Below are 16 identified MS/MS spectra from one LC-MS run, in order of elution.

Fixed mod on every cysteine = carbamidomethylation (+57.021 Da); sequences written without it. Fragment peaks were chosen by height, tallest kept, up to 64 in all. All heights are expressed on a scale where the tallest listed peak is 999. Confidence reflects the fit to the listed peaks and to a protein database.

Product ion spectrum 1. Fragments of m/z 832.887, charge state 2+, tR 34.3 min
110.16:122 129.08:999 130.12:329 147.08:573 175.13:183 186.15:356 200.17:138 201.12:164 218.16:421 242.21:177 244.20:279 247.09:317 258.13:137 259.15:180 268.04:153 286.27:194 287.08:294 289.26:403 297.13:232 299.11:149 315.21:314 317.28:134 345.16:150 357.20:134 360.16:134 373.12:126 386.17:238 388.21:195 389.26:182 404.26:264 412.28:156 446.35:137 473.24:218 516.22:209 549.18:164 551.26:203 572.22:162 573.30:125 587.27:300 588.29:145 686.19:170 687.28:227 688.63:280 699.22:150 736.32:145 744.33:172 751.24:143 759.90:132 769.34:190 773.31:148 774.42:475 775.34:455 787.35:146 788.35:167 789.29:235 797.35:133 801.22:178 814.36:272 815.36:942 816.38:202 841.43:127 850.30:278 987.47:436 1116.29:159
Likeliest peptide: GKEAYEHNANFDAAK
Estimated confidence: 99%
Alternative assignments: n/a
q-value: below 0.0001
Protein's organism: Salmonella phage
What each peak is:
110.16	imm(H)
129.08	y1-H2O
147.08	y1
186.15	b2
200.17	y2-H2O
201.12	y2-NH3
218.16	y2
287.08	a3
289.26	y3
297.13	b3-H2O
315.21	b3
386.17	b4
404.26	y4
549.18	b5
551.26	y5
736.32	y7
787.35	a7
797.35	b7-H2O
815.36	b7
816.38	b7 13C
850.30	y8
987.47	y9

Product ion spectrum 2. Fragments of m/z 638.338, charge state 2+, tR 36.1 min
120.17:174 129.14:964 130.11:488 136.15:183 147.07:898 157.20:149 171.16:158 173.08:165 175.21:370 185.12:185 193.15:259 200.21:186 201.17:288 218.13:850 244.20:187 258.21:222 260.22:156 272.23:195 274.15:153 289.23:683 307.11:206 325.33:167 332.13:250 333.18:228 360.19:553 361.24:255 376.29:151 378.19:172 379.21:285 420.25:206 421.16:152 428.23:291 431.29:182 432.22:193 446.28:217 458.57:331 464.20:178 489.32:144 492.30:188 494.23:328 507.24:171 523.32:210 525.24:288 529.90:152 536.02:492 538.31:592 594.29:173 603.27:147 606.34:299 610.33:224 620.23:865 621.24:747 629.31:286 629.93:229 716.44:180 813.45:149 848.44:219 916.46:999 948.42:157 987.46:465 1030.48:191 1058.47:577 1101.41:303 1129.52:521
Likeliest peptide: AEARPIYDAAAK
Estimated confidence: 99%
Alternative assignments: n/a
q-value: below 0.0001
What each peak is:
129.14	y1-H2O
136.15	imm(Y)
147.07	y1
173.08	a2
200.21	y2-H2O
201.17	b2 or y2-NH3
218.13	y2
244.20	a3
272.23	b3 or y3-NH3
289.23	y3
360.19	y4
376.29	y7^2+
428.23	b4
507.24	b5-H2O
525.24	b5
538.31	y10^2+
610.33	a6
629.31	prec-H2O^2+
848.44	y8
916.46	b8
987.46	b9
1030.48	a10
1058.47	b10
1129.52	b11

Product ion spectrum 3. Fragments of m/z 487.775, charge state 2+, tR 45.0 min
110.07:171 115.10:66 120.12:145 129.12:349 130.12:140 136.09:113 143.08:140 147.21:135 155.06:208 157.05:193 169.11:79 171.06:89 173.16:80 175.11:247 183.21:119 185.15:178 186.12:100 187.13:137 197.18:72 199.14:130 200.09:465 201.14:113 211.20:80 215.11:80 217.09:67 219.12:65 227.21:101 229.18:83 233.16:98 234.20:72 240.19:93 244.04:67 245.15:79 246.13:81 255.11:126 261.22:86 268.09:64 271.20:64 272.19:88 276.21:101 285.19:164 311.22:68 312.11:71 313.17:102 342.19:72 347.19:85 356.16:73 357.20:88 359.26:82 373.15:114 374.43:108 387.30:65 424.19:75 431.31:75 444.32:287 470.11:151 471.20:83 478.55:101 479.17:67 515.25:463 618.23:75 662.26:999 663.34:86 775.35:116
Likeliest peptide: GAAIFAATPR
Estimated confidence: 99%
Alternative assignments: n/a
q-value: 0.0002
What each peak is:
120.12	imm(F)
129.12	b2
157.05	y1-H2O
175.11	y1
200.09	b3
255.11	y2-NH3
272.19	y2
285.19	a4
313.17	b4
356.16	y3-NH3
373.15	y3
444.32	y4
515.25	y5
662.26	y6
663.34	y6 13C
775.35	y7

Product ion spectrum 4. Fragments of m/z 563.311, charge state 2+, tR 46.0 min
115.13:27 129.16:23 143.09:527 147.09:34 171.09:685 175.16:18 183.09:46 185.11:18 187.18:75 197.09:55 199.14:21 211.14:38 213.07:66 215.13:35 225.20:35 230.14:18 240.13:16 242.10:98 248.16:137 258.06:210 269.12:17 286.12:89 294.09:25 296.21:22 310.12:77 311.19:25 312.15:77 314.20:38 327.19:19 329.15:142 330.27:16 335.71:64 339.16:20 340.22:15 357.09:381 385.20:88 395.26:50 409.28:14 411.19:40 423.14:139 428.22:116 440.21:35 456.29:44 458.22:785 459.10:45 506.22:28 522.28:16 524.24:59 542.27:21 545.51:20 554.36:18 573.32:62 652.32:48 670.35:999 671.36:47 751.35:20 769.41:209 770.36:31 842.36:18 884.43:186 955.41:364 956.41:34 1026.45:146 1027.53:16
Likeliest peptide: VAADVPDPITK
Estimated confidence: 99%
Alternative assignments: n/a
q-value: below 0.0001
Protein's organism: Salmonella phage
What each peak is:
143.09	a2
147.09	y1
171.09	b2
242.10	b3
248.16	y2
329.15	a4
335.71	y6^2+
339.16	b4-H2O
357.09	b4
385.20	y7^2+
428.22	a5
440.21	y4-H2O
456.29	b5
458.22	y4
459.10	y4 13C
573.32	y5
652.32	y6-H2O
670.35	y6
671.36	y6 13C
751.35	y7-H2O
769.41	y7
770.36	y7 13C
884.43	y8
955.41	y9
956.41	y9 13C
1026.45	y10
1027.53	y10 13C

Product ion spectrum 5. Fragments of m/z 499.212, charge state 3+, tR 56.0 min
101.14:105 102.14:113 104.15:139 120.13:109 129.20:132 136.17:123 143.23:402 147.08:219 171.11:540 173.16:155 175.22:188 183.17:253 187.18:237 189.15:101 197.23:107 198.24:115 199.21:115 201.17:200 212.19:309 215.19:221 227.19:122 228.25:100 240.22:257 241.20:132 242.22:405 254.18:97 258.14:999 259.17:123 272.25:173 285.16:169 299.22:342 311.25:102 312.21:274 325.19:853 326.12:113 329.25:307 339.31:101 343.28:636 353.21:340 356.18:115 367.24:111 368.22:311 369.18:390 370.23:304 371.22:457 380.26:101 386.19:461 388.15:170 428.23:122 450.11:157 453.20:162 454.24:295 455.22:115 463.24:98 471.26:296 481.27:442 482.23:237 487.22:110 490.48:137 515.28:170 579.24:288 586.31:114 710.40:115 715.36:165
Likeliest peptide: MPEEVEAMEM(ox)QR
Estimated confidence: 90%
Alternative assignments: n/a
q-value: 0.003
What each peak is:
104.15	imm(M)
175.22	y1
201.17	a2
450.11	y3
487.22	b4
579.24	y4
586.31	b5
710.40	y5
715.36	b6

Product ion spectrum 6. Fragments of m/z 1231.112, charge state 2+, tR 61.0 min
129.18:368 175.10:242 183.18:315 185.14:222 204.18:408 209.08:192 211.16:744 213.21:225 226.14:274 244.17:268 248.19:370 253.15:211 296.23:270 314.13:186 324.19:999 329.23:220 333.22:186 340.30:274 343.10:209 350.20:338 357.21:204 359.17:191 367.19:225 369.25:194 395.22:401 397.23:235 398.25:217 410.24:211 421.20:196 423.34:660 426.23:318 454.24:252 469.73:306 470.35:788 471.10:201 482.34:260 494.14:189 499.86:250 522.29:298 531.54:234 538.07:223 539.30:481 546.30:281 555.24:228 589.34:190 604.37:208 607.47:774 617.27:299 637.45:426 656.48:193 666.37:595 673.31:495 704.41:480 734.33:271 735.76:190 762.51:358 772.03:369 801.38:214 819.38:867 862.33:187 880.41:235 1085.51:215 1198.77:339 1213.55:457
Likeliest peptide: DKPIIVVDGSGMQCQESANALTK
Estimated confidence: 90%
Alternative assignments: n/a
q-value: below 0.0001
What each peak is:
129.18	y1-H2O
226.14	b2-H2O
244.17	b2
248.19	y2
324.19	b3-NH3
426.23	a4
454.24	b4
539.30	a5
546.30	y5
617.27	y6
666.37	b6
704.41	y7
862.33	b8-H2O
880.41	b8

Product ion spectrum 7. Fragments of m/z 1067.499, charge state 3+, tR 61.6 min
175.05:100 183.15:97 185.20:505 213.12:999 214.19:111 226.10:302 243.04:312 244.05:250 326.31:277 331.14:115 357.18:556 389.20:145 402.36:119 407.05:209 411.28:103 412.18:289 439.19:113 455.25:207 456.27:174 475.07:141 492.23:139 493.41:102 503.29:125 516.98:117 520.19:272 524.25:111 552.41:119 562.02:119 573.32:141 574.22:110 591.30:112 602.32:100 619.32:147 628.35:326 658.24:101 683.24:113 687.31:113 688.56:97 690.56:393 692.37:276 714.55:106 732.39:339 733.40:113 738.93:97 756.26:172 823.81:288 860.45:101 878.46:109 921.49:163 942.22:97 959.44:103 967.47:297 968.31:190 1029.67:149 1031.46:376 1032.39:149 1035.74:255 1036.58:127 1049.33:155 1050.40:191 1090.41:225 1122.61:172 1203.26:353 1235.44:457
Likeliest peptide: LVIENYPQGESEMVTMPNHPNKPEM(ox)GSR
Estimated confidence: 90%
Alternative assignments: n/a
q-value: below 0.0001
What each peak is:
175.05	y1
185.20	a2
213.12	b2
326.31	b3
455.25	b4
690.56	y12^2+
692.37	y6
732.39	b6
733.40	b6 13C
921.49	y16^2+
1029.67	y18^2+
1031.46	y9
1032.39	y9 13C
1122.61	y20^2+
1235.44	y22^2+

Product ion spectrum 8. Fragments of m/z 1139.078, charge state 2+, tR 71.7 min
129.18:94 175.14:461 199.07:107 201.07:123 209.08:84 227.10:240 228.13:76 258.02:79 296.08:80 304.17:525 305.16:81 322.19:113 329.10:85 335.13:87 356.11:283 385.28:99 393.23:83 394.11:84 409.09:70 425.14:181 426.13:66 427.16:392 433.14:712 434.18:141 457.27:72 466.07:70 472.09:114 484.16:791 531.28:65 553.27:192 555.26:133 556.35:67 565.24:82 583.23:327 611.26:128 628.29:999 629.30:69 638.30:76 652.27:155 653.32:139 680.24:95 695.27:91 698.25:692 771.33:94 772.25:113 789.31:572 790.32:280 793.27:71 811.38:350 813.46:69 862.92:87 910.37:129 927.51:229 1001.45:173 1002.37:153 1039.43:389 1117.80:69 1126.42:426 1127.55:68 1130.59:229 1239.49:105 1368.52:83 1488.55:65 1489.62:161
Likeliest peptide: (pyro)-QLAEQVQAGVLRPDQIDEER
Estimated confidence: 90%
Alternative assignments: n/a
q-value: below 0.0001
What each peak is:
175.14	y1
296.08	b3
304.17	y2
425.14	b4
426.13	b4 13C
433.14	y3
434.18	y3 13C
531.28	y4-NH3
553.27	b5
652.27	b6
771.33	y6-H2O
772.25	y6-NH3
789.31	y6
790.32	y6 13C
813.46	y14^2+
862.92	y15^2+
1001.45	y8

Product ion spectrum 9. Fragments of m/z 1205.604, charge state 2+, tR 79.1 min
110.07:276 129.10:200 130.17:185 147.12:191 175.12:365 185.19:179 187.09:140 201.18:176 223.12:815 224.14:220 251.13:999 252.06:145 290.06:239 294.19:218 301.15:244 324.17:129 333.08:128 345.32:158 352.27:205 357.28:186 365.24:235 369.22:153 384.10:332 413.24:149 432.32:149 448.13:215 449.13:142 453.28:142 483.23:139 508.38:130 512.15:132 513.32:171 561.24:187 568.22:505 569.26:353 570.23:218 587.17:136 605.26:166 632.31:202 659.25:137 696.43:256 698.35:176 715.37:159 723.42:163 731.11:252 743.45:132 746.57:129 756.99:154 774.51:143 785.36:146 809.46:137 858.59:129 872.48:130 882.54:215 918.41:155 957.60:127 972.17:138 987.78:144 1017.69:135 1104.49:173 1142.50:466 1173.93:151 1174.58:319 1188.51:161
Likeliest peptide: HITTDYKDETGVLLQALM(ox)AM(ox)K
Estimated confidence: 99%
Alternative assignments: n/a
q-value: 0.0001
What each peak is:
129.10	y1-H2O
147.12	y1
223.12	a2
251.13	b2
294.19	y2
324.17	a3
352.27	b3
365.24	y3
453.28	b4
512.15	y4
568.22	b5
696.43	y6

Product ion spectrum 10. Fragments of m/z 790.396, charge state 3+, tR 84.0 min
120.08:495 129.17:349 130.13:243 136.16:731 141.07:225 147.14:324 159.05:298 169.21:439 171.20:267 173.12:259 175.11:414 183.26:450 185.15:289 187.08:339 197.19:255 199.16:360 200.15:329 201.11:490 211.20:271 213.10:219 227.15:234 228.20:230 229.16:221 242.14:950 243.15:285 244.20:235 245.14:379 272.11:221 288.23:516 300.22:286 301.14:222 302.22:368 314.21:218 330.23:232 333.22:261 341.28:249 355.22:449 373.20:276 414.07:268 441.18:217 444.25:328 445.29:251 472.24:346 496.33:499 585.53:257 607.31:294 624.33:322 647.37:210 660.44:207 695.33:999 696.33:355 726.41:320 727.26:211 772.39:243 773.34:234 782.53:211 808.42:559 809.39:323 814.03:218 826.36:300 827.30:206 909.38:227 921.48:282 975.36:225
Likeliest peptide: LQIPM(ox)QVYSADGELIAQYGEK
Estimated confidence: 99%
Alternative assignments: n/a
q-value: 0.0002
What each peak is:
129.17	y1-H2O
136.16	imm(Y)
147.14	y1
242.14	b2
333.22	y3
355.22	b3
496.33	y4
607.31	y5-NH3
624.33	y5
647.37	y12^2+
660.44	b12^2+
695.33	y6
696.33	y6 13C
772.39	y14^2+ or b14-H2O^2+
808.42	y7
809.39	y7 13C
826.36	b7
827.30	b7 13C
921.48	y8

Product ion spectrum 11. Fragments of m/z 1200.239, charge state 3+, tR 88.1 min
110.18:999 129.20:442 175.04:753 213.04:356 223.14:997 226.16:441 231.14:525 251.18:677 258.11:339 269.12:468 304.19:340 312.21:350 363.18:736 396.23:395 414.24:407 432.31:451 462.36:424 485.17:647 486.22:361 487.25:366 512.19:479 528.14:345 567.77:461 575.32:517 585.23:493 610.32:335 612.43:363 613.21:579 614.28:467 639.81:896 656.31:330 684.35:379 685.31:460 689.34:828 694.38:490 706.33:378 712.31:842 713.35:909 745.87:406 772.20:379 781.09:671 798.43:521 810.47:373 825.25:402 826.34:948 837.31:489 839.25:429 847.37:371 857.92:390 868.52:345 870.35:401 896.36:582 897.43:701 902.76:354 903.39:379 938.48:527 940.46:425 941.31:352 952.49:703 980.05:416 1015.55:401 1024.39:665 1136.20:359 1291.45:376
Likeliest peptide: DKHMTADAAAHEVIEGQATALEELDDEYLKER
Estimated confidence: 99%
Alternative assignments: n/a
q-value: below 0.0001
What each peak is:
175.04	y1
304.19	y2
432.31	y3
512.19	b4
575.32	b11^2+
613.21	b5
639.81	b12^2+
684.35	b6
689.34	b13^2+
745.87	b14^2+
810.47	b15^2+
837.31	y6
870.35	b8
903.39	b17^2+
938.48	b18^2+
952.49	y7
1024.39	b20^2+

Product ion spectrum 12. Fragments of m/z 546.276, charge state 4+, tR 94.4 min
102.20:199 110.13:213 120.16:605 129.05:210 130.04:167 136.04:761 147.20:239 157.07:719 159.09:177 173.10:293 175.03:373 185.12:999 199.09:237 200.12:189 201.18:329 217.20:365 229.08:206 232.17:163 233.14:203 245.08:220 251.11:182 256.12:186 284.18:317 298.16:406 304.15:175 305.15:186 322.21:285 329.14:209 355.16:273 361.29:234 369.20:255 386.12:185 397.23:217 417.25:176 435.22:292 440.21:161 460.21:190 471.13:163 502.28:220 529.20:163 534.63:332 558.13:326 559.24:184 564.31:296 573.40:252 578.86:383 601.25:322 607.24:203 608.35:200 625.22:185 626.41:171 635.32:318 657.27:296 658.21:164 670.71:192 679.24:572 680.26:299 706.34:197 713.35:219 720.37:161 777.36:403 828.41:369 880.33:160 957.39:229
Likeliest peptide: IHTVSSPFAEYASLDELFR
Estimated confidence: 99%
Alternative assignments: n/a
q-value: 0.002
What each peak is:
110.13	imm(H)
120.16	imm(F)
136.04	imm(Y)
157.07	y1-H2O
175.03	y1
233.14	b2-H2O
251.11	b2
304.15	y2-H2O
305.15	y2-NH3
322.21	y2
417.25	y3-H2O
435.22	y3
440.21	y7^2+
564.31	y4
607.24	b6-H2O
625.22	b6
657.27	y11^2+
679.24	y5
680.26	y5 13C

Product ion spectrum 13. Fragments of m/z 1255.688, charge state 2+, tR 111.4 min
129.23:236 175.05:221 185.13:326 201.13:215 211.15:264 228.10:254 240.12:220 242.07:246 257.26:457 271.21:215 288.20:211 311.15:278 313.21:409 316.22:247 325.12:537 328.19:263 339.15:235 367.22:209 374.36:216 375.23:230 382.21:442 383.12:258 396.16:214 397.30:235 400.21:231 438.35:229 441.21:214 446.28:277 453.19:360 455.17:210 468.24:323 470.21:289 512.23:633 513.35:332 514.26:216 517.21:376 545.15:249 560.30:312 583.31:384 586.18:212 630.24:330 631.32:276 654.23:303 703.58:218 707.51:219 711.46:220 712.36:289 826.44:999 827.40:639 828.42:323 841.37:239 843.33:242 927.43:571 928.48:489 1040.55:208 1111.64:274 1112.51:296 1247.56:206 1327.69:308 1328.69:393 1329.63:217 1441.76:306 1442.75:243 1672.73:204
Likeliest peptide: ALQQAAAGEMVLSEALTPVLAASLR
Estimated confidence: 99%
Alternative assignments: n/a
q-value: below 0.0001
What each peak is:
175.05	y1
185.13	b2
271.21	y2-NH3
288.20	y2
313.21	b3
375.23	y3
441.21	b4
446.28	y4
512.23	b5
517.21	y5
583.31	b6
630.24	y6
654.23	b7
711.46	b8 or y7-H2O
826.44	y8
827.40	y8 13C
927.43	y9
1040.55	y10
1111.64	y11
1327.69	y13

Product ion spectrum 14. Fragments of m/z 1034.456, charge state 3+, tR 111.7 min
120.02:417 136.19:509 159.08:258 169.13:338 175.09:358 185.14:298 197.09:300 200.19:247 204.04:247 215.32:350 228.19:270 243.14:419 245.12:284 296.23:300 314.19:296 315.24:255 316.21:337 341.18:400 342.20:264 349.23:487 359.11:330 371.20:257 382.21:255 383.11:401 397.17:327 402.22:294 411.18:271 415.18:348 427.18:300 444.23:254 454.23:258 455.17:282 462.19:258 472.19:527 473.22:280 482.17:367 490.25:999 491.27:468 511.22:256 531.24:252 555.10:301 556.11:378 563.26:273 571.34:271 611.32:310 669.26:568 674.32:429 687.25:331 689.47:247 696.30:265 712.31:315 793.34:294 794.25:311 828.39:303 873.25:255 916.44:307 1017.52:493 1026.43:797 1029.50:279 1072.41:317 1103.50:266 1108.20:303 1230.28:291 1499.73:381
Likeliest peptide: SFYFDTNVAYSVNQQNDWESTDPAFR
Estimated confidence: 90%
Alternative assignments: n/a
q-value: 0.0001
What each peak is:
120.02	imm(F)
136.19	imm(Y)
159.08	imm(W)
175.09	y1
397.17	y7^2+
462.19	y8^2+
472.19	y4-H2O
490.25	y4
669.26	y11^2+
793.34	y7

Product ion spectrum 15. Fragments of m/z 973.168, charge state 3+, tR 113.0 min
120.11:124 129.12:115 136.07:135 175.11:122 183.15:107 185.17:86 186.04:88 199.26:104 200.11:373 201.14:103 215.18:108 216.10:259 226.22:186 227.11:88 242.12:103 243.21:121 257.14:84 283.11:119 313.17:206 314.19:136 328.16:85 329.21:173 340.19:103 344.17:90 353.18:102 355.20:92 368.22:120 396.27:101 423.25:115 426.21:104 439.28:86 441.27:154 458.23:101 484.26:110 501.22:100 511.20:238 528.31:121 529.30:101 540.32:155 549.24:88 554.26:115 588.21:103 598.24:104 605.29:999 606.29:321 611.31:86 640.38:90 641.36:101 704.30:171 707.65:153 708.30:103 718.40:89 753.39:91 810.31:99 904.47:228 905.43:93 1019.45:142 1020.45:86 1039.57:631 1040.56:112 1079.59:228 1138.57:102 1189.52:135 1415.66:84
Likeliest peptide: SQLEAFQTAAQQISPQGLDSLVPFWR
Estimated confidence: 99%
Alternative assignments: n/a
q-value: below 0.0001
What each peak is:
120.11	imm(F)
175.11	y1
216.10	b2
329.21	b3
344.17	y2-NH3
458.23	b4
511.20	b5-H2O
588.21	y4-NH3 or b11^2+
605.29	y4
606.29	y4 13C
704.30	y5
904.47	y7
1019.45	y8 or a10
1189.52	y10
1415.66	y25^2+

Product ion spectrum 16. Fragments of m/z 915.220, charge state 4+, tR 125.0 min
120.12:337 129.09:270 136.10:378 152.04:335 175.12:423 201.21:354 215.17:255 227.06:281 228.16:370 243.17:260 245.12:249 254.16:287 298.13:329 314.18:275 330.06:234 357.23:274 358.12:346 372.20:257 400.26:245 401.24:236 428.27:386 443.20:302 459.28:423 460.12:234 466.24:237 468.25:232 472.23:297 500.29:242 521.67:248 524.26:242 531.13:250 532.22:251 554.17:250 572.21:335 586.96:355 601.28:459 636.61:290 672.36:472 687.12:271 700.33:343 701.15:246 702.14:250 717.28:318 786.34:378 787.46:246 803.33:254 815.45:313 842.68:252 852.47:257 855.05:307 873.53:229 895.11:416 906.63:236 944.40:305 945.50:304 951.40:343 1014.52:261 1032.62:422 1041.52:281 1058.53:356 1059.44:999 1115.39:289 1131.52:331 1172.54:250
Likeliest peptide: RTEITANSADINIEDLISQEDVVVTLSHQGYVK
Estimated confidence: 99%
Alternative assignments: n/a
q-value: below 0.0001
What each peak is:
129.09	a1 or y1-H2O
136.10	imm(Y)
228.16	y2-H2O
466.24	y4
472.23	a4
500.29	b4
586.96	b11^2+
601.28	b5
672.36	b6
700.33	b13^2+
786.34	b7
787.46	b7 13C
873.53	b8
895.11	y16^2+
944.40	b9
951.40	y17^2+
1014.52	y9-H2O
1032.62	y9
1041.52	b10-H2O
1059.44	b10
1131.52	y10
1172.54	b11

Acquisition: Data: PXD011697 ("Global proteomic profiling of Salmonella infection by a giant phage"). The sample material stems from Salmonella phage SPN3US. Proteins were digested with trypsin. Data were collected on Orbitrap Fusion Lumos. The fragment scans are low resolution (about ±0.5 m/z).